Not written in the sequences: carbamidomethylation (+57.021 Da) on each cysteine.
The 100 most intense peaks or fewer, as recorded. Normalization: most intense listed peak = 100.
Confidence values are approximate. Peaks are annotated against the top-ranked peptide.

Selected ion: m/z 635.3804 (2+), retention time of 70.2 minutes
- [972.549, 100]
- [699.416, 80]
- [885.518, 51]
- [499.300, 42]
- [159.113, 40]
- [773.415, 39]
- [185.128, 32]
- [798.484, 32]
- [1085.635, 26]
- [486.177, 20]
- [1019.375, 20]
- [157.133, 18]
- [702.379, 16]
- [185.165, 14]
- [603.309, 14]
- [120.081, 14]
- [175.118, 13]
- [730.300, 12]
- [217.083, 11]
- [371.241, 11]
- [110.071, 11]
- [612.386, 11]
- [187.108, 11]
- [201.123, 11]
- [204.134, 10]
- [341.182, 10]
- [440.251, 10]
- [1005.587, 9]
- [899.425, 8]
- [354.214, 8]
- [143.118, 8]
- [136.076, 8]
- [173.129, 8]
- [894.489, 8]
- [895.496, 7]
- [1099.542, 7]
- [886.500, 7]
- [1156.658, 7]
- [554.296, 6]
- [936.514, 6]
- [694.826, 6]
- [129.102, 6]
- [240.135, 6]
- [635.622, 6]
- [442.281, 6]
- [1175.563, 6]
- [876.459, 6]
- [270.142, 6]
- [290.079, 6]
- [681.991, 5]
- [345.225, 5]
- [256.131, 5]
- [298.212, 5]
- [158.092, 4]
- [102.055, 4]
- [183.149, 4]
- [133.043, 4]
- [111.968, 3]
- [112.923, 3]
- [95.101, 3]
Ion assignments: 175.118 = y1, 371.241 = y3, 442.281 = y4, 499.300 = y5, 612.386 = y6, 699.416 = y7, 798.484 = y8, 885.518 = y9, 972.549 = y10, 1085.635 = y11, 1156.658 = y12, 185.128 = b2, 298.212 = b3, 158.092 = y1-NH3, 354.214 = y3-NH3, 157.133 = a2, 159.113 = internal-SV-CO, 173.129 = internal-IS-CO, 187.108 = internal-SV, 201.123 = internal-IS
Matches:
1. LAISSVSIGAPVR, firm
Formula: C56H100N16O17
Monoisotopic mass: 1268.7452 Da
Precursor error: +0.8 ppm
Explained intensity: 59%
Bonds covered: 11 of 12
Observed mass: 1268.746 Da

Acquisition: The sample derives from Toxoplasma gondii ME49. Conditions of this sample: strain: ME49; extract: in-gel tryptic digest. Proteolysis was carried out with trypsin. The peptides were measured on Orbitrap Eclipse.